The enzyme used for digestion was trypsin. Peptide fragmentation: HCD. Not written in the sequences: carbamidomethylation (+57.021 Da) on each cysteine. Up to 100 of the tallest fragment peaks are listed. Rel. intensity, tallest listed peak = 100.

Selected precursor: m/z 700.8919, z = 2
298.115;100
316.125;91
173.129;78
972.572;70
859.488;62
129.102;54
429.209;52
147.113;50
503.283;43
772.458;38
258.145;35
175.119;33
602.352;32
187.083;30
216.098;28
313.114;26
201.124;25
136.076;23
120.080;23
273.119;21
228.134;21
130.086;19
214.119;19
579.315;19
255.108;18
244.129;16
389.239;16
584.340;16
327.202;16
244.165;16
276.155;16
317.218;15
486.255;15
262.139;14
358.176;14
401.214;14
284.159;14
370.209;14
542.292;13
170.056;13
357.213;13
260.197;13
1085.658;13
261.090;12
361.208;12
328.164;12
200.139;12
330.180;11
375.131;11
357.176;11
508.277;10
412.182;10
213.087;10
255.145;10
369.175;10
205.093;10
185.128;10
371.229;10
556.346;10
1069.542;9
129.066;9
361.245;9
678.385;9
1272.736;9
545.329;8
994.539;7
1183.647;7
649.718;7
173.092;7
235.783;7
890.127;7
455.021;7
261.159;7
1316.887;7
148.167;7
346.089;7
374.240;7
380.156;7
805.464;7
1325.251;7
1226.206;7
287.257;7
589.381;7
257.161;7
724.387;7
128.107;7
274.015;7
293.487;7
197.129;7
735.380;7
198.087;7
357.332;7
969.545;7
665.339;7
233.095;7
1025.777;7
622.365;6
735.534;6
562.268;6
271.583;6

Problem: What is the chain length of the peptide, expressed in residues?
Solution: Residue count: 13.

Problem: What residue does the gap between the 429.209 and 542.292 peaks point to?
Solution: Peak-to-peak difference 113.083; matches leucine or isoleucine (L/I), residue mass 113.084.

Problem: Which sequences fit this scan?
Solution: [+43.0058]-GSQIISGIVNLEK
Confidence in the match: firm, 99%

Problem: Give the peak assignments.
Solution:
y(1): 147.113
y(2): 276.155
y(3): 389.239
y(4): 503.283
y(5): 602.352
y(7): 772.458
y(8): 859.488
y(9): 972.572
y(10): 1085.658
b(3): 316.125
b(4): 429.209
b(5): 542.292
y(1)-H2O: 129.102
y(1)-NH3: 130.086
y(2)-H2O: 258.145
y(3)-H2O: 371.229
y(4)-NH3: 486.255
y(5)-H2O: 584.340
b(2)-H2O: 170.056
b(3)-H2O: 298.115
b(4)-NH3: 412.182
b(10)-H2O: 994.539
a(4): 401.214
internal IS-CO: 173.129
internal SQ-H2O: 198.087
internal NL-CO: 200.139
internal IS: 201.124
internal VN: 214.119
internal SQ: 216.098
internal NL: 228.134
internal IVN: 327.202
internal NLE: 357.176
internal SGIV: 357.213

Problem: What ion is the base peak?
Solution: The peak at m/z 298.115 is assigned to b(3)-H2O, which represents the first 3 residues (GSQ), charge 1+ after loss of water.

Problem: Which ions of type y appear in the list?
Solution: y1, y2, y3, y4, y5, y7, y8, y9 and y10.

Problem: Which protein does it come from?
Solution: DNA mismatch repair protein Msh3 (MSH3, P20585), residues 485 to 497.